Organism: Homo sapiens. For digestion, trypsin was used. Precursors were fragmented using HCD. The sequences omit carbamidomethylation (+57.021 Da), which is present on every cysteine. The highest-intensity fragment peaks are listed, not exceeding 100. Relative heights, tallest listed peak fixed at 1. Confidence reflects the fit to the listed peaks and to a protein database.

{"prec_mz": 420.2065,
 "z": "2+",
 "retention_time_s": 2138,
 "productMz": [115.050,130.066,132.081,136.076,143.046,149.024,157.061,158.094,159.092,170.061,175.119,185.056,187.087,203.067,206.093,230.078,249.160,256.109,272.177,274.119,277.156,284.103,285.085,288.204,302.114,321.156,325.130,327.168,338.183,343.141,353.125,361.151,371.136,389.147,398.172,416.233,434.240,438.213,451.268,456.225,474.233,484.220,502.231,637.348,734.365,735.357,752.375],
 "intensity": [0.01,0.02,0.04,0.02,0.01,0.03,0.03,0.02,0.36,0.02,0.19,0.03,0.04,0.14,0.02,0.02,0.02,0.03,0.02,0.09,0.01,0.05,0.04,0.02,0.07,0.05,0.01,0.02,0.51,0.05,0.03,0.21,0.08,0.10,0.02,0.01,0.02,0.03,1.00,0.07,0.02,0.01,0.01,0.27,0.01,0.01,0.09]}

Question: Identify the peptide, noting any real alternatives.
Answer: SN[Deamidated]WIYR - 0.99

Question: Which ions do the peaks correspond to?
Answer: 136.076 imm Y, 158.094 y(1)-NH3, 159.092 imm W, 175.119 y(1), 185.056 b(2)-H2O, 203.067 b(2), 249.160 int IY-CO, 274.119 int N[Deamidated]W-CO, 277.156 int IY, 302.114 int N[Deamidated]W, 321.156 y(2)-NH3, 338.183 y(2), 361.151 a(3), 371.136 b(3)-H2O, 389.147 b(3), 434.240 y(3)-NH3, 451.268 y(3), 474.233 a(4), 484.220 b(4)-H2O, 502.231 b(4), 637.348 y(4), 752.375 y(5)

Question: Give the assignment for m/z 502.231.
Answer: Ion: b(4). m/z: 502.231. Corresponds to the first 4 residues (SNWI), charge 1+.

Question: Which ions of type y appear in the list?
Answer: y1, y2, y3, y4 and y5.

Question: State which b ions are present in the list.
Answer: b2, b3 and b4.